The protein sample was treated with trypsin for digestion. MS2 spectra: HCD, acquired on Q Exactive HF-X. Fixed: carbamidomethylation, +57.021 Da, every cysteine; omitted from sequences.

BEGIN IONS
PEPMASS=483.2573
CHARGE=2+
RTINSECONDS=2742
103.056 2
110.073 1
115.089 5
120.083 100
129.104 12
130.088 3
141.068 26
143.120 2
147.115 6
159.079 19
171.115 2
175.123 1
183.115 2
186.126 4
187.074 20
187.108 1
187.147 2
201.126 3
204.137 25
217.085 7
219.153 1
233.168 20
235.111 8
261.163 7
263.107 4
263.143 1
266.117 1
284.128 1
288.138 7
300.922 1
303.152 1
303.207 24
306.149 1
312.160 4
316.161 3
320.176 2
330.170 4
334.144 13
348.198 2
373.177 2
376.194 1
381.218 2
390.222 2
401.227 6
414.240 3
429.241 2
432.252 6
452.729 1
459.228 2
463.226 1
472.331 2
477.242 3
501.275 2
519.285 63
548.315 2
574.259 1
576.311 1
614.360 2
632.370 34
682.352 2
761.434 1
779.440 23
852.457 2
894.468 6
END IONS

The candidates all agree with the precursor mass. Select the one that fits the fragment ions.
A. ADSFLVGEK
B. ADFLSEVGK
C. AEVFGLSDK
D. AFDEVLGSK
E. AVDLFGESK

Candidate B: ADFLSEVGK.

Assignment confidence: 0.99
Annotation: 120.08 [imm(F)], 129.10 [y1-H2O], 130.09 [y1-NH3], 147.12 [y1], 159.08 [a2], 183.12 [internal-LS-H2O], 186.13 [y2-H2O], 187.07 [b2], 187.11 [y2-NH3], 201.13 [internal-LS], 204.14 [y2], 217.09 [internal-SE], 233.17 [internal-FL-CO], 235.11 [internal-DF-CO], 261.16 [internal-FL], 263.11 [internal-DF], 303.21 [y3], 306.15 [a3], 312.16 [internal-LSE-H2O], 330.17 [internal-LSE], 334.14 [b3], 348.20 [internal-FLS], 373.18 [internal-SEVG], 376.19 [internal-DFL], 381.22 [y7-H2O++], 390.22 [y7++], 414.24 [y4-H2O], 429.24 [internal-LSEV], 432.25 [y4], 463.23 [internal-DFLS], 477.24 [internal-FLSE], 501.28 [y5-H2O], 519.29 [y5], 614.36 [y6-H2O], 632.37 [y6], 761.43 [y7-H2O], 779.44 [y7], 894.47 [y8]